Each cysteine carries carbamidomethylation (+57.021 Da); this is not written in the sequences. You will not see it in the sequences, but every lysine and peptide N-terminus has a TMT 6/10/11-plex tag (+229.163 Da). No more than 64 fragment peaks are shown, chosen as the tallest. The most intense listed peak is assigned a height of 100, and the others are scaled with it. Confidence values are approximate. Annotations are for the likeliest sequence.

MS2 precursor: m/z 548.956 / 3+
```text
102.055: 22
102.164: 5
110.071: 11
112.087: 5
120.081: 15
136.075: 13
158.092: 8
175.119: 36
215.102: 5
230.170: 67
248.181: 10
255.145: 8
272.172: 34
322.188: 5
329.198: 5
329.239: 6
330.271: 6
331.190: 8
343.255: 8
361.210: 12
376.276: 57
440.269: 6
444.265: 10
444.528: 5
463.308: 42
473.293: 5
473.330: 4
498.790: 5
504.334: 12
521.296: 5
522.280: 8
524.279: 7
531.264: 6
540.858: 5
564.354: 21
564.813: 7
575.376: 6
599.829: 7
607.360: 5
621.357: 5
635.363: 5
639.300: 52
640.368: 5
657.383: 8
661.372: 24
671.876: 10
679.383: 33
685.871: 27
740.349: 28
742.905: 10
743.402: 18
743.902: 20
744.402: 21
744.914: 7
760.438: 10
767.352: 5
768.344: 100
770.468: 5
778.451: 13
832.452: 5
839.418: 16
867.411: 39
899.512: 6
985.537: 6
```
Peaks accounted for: 376.276 is y1, 463.308 is y2, 564.354 is y3, 679.383 is y4, 778.451 is y5, 361.210 is b1, 524.279 is b2, 639.300 is b3, 768.344 is b4, 867.411 is b5, 661.372 is y4-18, 331.190 is y4-18^2+, 760.438 is y5-18, 740.349 is a4, 839.418 is a5, 215.102 is int. VD, 102.055 is E immonium, 136.075 is Y immonium, 230.170 is intact tag
Putative peptide: MYDEVVDTSK 0.99
Elemental formula: C66[13C]8H119N13[15N]2O24S; Bond coverage: 9 of 9; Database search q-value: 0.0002; Taxon: Rattus norvegicus; Stretches of unproven order: none

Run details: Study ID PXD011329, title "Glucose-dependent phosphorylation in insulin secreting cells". The material is from Rattus norvegicus. Conditions of this sample: strain: INS-1E; material: cell lysate; medium: Krebs-Ringer bicarbonate HEPES buffer; multiplexed conditions: high glucose 16.7 mM and low glucose 2.5 mM at 5, 30 and 60 min. Digestion enzyme: trypsin. Instrument of acquisition: LTQ Orbitrap Elite.